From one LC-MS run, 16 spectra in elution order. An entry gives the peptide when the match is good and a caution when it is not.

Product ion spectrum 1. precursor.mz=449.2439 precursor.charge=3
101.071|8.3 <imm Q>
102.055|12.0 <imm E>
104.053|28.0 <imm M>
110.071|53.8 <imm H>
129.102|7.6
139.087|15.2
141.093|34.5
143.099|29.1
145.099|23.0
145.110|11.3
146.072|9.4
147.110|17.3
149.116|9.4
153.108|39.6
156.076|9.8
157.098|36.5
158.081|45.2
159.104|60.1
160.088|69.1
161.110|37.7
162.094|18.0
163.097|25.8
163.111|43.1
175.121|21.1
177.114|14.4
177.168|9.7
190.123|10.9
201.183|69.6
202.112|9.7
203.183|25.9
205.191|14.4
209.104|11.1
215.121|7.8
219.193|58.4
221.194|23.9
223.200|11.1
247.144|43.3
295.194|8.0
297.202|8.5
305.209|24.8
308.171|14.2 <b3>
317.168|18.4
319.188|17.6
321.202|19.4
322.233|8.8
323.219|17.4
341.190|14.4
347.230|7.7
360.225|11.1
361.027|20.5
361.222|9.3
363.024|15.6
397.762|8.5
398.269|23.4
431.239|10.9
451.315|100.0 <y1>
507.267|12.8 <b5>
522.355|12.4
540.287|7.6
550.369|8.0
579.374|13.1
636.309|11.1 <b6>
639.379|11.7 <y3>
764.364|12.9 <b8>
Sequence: VAHAQEAGMK(itraq8)
Chance of being right: 0.80
Other contenders: none

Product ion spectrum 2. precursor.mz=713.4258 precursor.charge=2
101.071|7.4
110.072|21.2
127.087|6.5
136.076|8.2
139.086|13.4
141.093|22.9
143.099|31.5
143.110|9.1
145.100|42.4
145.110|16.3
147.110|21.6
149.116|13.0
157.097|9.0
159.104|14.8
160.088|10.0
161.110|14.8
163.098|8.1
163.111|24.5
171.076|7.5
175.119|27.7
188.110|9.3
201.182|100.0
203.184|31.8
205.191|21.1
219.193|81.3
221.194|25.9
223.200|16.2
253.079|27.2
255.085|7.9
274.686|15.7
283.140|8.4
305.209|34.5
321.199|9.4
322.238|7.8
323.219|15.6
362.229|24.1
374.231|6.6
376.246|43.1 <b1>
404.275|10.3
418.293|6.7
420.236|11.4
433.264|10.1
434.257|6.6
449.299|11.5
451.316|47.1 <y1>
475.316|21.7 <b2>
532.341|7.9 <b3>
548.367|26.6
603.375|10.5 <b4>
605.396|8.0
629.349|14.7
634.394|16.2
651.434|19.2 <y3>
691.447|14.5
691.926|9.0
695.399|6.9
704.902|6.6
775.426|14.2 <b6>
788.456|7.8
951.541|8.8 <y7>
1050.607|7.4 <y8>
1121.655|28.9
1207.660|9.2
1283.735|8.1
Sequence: (itraq8)-AVGAGN(deam)SLK(itraq8)
Chance of being right: 0.98
Other contenders: none

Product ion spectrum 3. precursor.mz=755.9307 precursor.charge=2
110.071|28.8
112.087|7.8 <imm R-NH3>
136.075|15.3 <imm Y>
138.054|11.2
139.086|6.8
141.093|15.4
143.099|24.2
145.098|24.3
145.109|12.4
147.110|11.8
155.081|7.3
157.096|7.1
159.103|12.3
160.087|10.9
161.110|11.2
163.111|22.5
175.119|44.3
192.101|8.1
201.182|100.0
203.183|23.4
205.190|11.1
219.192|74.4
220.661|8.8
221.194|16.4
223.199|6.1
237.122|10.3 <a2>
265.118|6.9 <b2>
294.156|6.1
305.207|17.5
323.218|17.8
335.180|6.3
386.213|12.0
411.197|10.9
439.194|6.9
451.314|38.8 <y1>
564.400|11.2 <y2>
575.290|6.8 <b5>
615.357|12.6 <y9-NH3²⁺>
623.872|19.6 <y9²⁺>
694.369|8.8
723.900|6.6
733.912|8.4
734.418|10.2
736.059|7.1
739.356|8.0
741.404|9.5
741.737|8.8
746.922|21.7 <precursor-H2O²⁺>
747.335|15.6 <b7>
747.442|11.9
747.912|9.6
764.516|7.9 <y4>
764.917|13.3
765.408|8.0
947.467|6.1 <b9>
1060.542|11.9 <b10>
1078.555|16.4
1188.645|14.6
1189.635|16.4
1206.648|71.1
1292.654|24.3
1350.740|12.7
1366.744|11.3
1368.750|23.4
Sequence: YTPGRGDSILK(itraq8)
Chance of being right: 0.99
Other contenders: none

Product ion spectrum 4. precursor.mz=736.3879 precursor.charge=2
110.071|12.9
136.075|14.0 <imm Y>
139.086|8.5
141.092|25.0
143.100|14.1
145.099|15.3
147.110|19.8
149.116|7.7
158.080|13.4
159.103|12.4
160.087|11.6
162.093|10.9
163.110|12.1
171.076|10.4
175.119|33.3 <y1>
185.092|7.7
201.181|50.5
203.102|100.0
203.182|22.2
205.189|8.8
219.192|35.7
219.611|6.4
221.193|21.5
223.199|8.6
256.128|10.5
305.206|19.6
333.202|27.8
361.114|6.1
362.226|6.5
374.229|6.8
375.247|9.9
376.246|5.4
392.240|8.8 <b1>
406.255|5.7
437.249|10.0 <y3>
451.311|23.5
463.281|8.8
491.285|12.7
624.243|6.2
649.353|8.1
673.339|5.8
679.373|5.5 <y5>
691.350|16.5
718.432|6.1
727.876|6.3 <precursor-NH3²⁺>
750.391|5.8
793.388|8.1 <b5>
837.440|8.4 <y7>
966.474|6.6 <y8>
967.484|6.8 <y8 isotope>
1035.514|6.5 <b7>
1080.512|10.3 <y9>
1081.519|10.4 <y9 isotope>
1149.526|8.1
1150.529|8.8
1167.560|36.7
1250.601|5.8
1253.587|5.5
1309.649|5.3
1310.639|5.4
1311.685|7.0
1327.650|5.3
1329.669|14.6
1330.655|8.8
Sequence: (itraq8)-SNEASLEYVR
Chance of being right: 0.80
Other contenders: none

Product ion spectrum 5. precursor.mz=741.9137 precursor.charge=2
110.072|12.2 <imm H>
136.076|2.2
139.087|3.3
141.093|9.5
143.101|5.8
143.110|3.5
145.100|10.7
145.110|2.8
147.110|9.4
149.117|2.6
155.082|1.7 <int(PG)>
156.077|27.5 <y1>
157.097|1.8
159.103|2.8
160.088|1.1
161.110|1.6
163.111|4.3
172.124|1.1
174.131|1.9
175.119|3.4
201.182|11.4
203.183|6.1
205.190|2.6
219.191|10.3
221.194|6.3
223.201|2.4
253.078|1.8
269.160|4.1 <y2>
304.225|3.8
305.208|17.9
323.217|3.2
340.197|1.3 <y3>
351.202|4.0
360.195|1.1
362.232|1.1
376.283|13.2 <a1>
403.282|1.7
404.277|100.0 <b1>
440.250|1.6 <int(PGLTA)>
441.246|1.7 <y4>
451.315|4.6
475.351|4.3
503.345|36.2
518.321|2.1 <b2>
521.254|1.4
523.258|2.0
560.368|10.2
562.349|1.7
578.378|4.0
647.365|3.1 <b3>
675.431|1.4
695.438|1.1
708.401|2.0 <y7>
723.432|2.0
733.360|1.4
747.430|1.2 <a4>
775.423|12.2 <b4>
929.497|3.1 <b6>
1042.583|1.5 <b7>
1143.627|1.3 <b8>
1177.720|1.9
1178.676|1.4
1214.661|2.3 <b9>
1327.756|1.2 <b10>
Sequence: (itraq8)-VNEQPGLTAIH
Chance of being right: 0.99
Other contenders: none

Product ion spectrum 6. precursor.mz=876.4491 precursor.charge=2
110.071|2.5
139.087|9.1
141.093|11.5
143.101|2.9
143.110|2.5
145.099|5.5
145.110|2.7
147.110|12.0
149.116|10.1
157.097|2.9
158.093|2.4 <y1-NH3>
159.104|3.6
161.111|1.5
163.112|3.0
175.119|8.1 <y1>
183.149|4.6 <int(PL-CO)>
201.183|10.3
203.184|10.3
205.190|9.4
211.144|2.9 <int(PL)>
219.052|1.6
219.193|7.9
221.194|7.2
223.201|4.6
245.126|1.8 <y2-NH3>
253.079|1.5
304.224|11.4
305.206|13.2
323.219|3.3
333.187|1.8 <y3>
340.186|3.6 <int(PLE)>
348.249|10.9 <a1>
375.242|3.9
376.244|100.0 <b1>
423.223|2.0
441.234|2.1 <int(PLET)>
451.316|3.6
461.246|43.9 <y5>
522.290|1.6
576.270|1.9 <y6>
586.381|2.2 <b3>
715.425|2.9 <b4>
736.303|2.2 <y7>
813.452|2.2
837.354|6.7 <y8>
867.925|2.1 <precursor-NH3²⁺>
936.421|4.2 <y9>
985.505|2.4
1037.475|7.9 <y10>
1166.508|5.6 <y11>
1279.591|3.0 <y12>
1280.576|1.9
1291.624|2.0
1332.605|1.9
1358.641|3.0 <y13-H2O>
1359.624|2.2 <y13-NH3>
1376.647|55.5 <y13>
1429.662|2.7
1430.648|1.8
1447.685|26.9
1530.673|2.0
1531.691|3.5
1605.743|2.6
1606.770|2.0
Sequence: (itraq8)-APLETVTC(cam)DGAASR
Chance of being right: 0.99
Other contenders: none

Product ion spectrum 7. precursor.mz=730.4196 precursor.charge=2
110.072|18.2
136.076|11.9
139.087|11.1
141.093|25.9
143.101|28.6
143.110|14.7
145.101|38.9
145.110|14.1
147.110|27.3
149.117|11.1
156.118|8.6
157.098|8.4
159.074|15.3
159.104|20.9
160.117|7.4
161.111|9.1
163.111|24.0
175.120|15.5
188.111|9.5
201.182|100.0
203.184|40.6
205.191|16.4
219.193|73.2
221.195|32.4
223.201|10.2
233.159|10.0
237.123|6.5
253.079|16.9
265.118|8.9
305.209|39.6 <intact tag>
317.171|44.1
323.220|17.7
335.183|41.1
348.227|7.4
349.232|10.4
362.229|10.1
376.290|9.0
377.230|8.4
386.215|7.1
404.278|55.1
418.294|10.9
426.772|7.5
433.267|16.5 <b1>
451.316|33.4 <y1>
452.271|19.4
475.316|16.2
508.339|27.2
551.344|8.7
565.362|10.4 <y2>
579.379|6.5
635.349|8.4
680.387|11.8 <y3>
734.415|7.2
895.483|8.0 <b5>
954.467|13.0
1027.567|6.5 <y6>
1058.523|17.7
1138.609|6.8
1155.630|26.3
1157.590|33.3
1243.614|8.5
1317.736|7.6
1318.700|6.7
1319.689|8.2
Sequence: (itraq8)-QSFLDNK(itraq8)
Chance of being right: 0.40
Other contenders: none

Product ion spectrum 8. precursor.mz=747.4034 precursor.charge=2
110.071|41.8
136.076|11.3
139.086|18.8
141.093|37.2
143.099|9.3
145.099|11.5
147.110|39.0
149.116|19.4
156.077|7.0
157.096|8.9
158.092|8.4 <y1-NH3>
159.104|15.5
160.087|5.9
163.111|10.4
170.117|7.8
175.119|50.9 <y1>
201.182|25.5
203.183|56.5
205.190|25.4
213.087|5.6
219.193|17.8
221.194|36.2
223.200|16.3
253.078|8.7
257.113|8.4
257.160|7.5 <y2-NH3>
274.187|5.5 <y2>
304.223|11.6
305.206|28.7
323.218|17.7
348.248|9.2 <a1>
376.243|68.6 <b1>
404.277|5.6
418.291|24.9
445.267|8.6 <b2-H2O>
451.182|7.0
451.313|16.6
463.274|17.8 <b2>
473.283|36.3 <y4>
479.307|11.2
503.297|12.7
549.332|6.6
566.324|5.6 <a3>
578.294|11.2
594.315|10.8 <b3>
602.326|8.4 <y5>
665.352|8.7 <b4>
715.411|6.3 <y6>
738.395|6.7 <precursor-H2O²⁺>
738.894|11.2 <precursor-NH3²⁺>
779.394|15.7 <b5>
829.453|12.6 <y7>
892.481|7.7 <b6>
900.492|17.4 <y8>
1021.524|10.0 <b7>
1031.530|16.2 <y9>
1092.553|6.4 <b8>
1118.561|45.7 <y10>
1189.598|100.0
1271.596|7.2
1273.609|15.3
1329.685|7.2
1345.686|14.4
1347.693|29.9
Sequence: (itraq8)-ASMANLEAQVR
Chance of being right: 0.99
Other contenders: none

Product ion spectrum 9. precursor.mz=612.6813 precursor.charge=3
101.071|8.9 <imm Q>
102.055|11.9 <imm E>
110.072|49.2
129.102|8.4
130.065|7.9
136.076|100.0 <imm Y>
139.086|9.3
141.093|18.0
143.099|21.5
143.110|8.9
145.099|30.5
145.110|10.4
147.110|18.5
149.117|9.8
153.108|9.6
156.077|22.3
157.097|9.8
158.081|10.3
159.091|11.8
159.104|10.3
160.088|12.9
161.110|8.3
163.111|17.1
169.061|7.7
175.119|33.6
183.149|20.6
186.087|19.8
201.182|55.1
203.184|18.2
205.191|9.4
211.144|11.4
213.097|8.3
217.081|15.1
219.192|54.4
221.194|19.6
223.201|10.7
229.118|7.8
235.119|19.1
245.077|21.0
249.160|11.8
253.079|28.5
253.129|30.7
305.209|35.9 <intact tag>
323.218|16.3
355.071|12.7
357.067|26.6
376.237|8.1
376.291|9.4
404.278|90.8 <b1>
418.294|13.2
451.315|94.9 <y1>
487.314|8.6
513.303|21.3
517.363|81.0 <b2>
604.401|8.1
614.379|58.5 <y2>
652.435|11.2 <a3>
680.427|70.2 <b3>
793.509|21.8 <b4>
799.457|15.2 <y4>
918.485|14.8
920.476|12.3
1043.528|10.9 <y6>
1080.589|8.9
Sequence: (itraq8)-VIYIN(deam)EGQYK(itraq8)
Chance of being right: 0.95
Other contenders: none

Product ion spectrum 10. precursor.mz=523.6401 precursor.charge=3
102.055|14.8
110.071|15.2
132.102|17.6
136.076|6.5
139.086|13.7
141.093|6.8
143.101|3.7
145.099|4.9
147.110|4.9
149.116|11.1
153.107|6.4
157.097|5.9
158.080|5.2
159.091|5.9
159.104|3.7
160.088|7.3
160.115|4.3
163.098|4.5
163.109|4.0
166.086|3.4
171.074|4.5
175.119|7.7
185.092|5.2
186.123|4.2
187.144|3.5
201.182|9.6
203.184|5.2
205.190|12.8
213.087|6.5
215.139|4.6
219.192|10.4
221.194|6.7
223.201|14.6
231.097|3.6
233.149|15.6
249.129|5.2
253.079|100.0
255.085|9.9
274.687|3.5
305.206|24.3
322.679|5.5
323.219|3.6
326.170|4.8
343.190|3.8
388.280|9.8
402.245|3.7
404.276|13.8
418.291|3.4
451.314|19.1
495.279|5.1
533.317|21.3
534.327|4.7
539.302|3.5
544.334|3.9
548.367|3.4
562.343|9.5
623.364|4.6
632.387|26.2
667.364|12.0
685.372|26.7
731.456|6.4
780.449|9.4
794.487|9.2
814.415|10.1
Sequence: not identified

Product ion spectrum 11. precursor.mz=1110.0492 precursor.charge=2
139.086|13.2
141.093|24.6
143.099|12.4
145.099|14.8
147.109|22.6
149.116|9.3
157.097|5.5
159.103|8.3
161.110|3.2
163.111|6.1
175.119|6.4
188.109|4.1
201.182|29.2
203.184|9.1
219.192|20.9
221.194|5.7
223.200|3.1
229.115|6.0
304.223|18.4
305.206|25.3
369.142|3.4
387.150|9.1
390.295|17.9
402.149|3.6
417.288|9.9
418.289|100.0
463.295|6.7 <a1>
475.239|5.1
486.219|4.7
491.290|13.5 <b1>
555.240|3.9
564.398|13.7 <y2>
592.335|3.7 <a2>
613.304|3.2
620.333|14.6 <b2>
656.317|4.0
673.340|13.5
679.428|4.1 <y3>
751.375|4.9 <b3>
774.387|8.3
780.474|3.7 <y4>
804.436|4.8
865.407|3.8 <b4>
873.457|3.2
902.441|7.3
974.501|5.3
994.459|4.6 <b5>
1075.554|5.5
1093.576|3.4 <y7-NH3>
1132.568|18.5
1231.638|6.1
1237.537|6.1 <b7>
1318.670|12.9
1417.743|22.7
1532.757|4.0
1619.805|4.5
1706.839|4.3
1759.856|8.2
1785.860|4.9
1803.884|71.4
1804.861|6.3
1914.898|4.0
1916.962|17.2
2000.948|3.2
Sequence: (itraq8)-WEMNEDQMATDK(itraq8)L
Chance of being right: 0.90
Other contenders: none

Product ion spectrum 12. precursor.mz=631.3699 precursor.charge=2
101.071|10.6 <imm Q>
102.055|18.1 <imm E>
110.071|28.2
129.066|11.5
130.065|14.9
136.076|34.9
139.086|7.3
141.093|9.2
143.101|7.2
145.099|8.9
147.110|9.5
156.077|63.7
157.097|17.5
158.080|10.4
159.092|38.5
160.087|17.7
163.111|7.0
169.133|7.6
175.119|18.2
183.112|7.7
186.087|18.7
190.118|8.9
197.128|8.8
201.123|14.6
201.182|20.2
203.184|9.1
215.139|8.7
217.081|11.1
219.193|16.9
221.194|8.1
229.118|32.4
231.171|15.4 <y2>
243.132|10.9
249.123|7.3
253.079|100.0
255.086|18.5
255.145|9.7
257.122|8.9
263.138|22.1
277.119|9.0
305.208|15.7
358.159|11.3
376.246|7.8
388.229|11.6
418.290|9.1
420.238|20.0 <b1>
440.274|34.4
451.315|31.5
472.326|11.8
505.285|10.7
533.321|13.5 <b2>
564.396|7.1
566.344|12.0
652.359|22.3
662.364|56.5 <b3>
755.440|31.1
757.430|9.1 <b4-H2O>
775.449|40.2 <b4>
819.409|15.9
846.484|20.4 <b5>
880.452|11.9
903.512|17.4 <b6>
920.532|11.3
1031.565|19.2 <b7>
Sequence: (itraq8)-DLELAGQLV
Chance of being right: 0.99
Other contenders: none

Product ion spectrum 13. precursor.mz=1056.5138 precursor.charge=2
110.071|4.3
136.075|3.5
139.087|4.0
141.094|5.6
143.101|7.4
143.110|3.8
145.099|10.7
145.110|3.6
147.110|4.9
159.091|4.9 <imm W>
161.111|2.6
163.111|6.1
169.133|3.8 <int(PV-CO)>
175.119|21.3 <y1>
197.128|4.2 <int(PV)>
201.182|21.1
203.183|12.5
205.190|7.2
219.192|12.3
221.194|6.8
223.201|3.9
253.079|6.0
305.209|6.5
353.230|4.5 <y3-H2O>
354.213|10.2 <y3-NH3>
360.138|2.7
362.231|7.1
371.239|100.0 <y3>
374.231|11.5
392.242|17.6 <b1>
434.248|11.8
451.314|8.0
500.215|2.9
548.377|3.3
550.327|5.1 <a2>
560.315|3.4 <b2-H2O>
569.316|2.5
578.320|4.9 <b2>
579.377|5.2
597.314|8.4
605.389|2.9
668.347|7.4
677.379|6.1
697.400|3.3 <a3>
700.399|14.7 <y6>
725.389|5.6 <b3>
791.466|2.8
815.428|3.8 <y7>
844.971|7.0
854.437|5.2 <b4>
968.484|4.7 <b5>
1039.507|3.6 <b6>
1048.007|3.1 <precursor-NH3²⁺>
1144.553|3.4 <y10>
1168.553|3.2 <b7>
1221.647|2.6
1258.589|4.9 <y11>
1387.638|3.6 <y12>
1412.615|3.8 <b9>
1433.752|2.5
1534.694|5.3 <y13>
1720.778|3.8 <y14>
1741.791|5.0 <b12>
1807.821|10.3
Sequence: (itraq8)-SWFENAEEDLTDPVR
Chance of being right: 0.99
Other contenders: none

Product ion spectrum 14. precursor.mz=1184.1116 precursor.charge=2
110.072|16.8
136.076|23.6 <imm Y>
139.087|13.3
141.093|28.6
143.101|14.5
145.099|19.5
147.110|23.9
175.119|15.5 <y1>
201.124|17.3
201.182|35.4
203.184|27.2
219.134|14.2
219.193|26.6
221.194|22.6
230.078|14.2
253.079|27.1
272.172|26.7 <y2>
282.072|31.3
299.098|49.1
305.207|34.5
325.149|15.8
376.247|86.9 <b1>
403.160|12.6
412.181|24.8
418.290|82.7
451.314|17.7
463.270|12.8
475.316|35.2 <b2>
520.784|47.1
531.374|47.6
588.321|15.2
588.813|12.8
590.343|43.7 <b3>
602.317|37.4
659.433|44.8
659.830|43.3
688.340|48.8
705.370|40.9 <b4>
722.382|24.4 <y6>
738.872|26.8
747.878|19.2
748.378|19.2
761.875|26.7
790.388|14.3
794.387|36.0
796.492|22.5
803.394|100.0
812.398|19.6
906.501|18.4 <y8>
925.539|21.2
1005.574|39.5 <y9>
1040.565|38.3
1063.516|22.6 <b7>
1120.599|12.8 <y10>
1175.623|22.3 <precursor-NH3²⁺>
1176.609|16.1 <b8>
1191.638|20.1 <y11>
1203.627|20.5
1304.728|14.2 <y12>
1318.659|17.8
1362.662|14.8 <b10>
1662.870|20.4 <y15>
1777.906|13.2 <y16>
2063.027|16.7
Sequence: (itraq8)-AVDDTQEIADVAISTYVPR
Chance of being right: 0.99
Other contenders: none

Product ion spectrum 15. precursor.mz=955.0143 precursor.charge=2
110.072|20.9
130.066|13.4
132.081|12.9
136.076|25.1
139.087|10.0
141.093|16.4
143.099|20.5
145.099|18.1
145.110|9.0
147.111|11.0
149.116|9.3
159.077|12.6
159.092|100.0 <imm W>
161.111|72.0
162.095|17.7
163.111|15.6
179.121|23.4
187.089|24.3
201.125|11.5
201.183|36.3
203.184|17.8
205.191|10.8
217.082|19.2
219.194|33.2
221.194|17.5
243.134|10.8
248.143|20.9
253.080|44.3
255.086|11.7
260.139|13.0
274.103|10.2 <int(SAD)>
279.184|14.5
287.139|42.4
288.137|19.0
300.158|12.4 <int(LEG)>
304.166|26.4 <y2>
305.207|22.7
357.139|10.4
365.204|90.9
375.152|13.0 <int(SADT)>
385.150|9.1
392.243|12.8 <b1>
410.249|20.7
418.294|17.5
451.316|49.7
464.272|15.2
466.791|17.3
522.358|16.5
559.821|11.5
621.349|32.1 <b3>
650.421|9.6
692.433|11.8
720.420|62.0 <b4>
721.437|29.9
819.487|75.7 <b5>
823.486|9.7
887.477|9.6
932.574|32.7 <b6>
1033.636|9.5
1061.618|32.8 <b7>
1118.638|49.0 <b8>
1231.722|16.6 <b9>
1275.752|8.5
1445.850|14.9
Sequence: (itraq8)-STQVVLEGISADTWV
Chance of being right: 0.99
Other contenders: none

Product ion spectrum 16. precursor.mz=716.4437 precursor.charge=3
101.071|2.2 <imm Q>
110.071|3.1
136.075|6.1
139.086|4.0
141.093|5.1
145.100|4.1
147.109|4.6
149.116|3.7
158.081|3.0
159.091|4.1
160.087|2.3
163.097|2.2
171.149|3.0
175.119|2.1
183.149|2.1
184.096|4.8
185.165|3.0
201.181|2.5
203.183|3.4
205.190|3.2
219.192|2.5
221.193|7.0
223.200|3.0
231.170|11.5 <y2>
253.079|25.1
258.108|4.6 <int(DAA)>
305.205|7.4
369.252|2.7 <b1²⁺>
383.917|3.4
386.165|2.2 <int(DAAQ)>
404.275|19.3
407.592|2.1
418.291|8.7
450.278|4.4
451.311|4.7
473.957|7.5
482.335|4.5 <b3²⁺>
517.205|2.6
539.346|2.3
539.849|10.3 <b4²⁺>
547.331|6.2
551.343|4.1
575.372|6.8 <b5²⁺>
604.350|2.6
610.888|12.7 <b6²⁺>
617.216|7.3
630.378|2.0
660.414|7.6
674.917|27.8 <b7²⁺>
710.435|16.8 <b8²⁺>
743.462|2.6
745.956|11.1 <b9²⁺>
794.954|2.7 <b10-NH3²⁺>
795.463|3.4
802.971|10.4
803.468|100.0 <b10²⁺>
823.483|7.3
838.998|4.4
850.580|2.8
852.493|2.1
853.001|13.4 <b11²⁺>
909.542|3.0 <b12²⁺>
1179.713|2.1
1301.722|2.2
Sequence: (itraq8)-K(itraq8)LLDAAQAADVLVVL
Chance of being right: 0.99
Other contenders: none

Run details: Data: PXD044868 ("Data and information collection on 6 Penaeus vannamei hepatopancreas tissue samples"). Biological source: Penaeus vannamei. Sample details: material: hepatopancreas; treatment: white spot syndrome virus infection; time: 12 h post infection. Proteins were proteolysed with trypsin. Source instrument: Q Exactive HF.